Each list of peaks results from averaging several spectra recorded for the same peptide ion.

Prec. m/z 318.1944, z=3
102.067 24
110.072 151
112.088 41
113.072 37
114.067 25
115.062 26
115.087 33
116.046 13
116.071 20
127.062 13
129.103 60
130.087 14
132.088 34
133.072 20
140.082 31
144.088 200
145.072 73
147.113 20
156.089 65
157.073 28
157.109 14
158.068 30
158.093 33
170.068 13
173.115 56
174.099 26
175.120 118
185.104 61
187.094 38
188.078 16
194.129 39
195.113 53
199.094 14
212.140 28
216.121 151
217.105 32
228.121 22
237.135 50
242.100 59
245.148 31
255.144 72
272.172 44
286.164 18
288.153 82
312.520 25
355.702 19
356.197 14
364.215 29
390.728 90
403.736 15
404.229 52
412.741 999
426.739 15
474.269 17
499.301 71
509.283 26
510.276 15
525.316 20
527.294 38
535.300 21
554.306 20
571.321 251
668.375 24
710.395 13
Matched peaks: 175.120 (y1 +R); 272.172 (y2 +P); 474.269 (y4 +TT); 571.321 (y5 +P); 286.164 (y5++); 364.215 (y6++ +R); 412.741 (y7++ +P); 157.109 (y1-H2O); 158.093 (y1-NH3); 255.144 (y2-NH3); 356.197 (y3-NH3); 710.395 (y6-NH3); 355.702 (y6-NH3++); 403.736 (y7-H2O++); 404.229 (y7-NH3++); 312.520 (p-NH3+++); 112.088 (R-NH3 immonium)
ID: KPRPTTPR 0.99
Molecular formula: C41H73N15O11 | Calculated mass: 951.5614 Da | Matched intensity: 47% | Backbone bonds with an ion: 6 of 7 | Source protein: RNA chaperone ProQ (proQ, P45577) | Position in protein: 140-147 | Species: Escherichia coli

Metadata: The sample material stems from Escherichia coli. MS2 fragmentation method: HCD.